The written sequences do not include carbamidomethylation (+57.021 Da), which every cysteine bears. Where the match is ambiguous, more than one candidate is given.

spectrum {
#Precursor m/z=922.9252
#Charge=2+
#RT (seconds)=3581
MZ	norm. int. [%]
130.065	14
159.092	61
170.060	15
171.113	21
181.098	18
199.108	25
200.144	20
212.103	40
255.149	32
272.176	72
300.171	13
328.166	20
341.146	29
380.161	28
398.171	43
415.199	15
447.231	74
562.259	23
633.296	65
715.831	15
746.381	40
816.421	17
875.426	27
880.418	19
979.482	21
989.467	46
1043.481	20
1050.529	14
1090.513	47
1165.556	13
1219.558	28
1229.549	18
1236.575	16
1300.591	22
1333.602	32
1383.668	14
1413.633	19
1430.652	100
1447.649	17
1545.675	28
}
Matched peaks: imm W = 159.092 | internal PN = 212.103 | a2 = 272.176 | b2 = 300.171 | internal PNE = 341.146 | b3 = 415.199 | y4 = 447.231 | y5 = 562.259 | y6 = 633.296 | y13^2 = 715.831 | y7 = 746.381 | y8 = 875.426 | y9 = 989.467 | y10 = 1090.513 | y11 = 1219.558 | y12 = 1333.602 | y13-17 = 1413.633 | y13 = 1430.652 | y14 = 1545.675
ID: WLDPNETNEIAN(+0.98)ANSR - secure
Molecular formula: C77H117N23O30; Share of listed intensity explained: 65%; From protein: Large ribosomal subunit protein eL19 (RPL19, P84098); Organism: Homo sapiens; Order not fixed by the main ion series: W1-L2, A13-R16

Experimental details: The specimen is from Homo sapiens. Conditions of this sample: clinical group: histologically normal; time: fetal; material: liver; extract: basic reversed-phase peptide fractionation; method: basic reversed-phase fractionation, LTQ Orbitrap Elite; fraction: 17. Which fragmentation method? HCD.